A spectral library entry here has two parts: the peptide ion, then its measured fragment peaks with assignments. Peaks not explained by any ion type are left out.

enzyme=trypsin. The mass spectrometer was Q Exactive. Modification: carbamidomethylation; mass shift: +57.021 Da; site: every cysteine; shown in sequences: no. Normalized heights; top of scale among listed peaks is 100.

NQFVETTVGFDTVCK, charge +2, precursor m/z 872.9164
    101.0713 = 34 "immonium Q"
    120.0807 = 11 "immonium F"
    226.0821 = 31 "b2-NH3"
    243.1086 = 100 "b2"
    307.1425 = 36 "y2"
    390.1769 = 73 "b3"
    489.2453 = 9 "b4"
    507.2585 = 12 "y4"
    622.2850 = 12 "y5"
    826.3772 = 39 "y7"
    925.4449 = 11 "y8"
    1026.4939 = 10 "y9"
    1127.5444 = 21 "y10"
    1238.5739 = 11 "b11"
    1355.6559 = 12 "y12"
    1502.7217 = 13 "y13"
Confidence: firm

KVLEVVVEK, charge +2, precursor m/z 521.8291
    101.1074 = 5 "a1"
    102.0552 = 2 "immonium E"
    129.1022 = 100 "y1-H2O"
    130.0864 = 13 "y1-NH3"
    147.1127 = 20 "y1"
    200.1750 = 2 "a2"
    210.1600 = 4 "b2-H2O"
    211.1434 = 5 "b2-NH3"
    228.1707 = 5 "b2"
    258.1446 = 14 "y2-H2O"
    276.1550 = 13 "y2"
    323.2427 = 2 "b3-H2O"
    328.1860 = 6 "int EVV"
    341.2514 = 2 "b3"
    342.2020 = 17 "int VLE"
    375.2222 = 18 "y3"
    427.2556 = 4 "int EVVV"
    441.2695 = 19 "int VLEV"
    474.2912 = 7 "y4"
    513.3190 = 2 "precursor-NH3++"
    569.3639 = 5 "b5"
    573.3624 = 8 "y5"
    668.4364 = 7 "b6"
    702.4042 = 11 "y6"
    767.4996 = 2 "b7"
    815.4871 = 37 "y7"
    914.5588 = 18 "y8"
Confidence: firm